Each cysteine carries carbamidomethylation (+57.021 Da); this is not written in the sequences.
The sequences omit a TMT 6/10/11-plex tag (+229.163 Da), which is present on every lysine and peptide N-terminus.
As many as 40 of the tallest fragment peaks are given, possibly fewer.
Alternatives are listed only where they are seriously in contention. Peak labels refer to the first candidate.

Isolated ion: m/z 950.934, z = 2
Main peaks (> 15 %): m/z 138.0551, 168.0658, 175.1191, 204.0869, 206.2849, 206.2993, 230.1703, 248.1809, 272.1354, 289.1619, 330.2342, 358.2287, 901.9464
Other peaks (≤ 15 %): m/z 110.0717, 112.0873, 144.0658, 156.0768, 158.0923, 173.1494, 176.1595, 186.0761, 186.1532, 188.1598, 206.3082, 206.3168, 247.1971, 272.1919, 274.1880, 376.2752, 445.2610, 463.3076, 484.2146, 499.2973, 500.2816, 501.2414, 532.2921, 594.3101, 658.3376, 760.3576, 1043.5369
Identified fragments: y1 +R = 175.1191; y2 +N = 289.1619; y4 +PD = 501.2414; y7 +AST = 760.3576; b1 +Q = 358.2287; b2 +S = 445.2610; b3 +S = 532.2921; y1-17 = 158.0923; y2-17 = 272.1354; y4-17 = 484.2146; b5-98 = 658.3376; b9-98 = 1043.5369; a1 = 330.2342; parent-98^2 = 901.9464; immonium R-17 = 112.0873; intact tag = 230.1703
ID: QSSGS(ph)ATNVASTPDNR [0.70] / QSSGSAT(ph)NVASTPDNR [0.20] / QSS(ph)GSATNVASTPDNR [0.05]
These differ only in where the modification sits.
Taxon: Homo sapiens

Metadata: The specimen is from Homo sapiens. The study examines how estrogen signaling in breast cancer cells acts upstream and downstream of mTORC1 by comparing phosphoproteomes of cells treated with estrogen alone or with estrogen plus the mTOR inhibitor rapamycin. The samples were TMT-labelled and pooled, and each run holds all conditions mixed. Experimental condition: strain: MCF-7; material: cells; mixed conditions: estrogen; estrogen plus rapamycin. The data come from Q Exactive.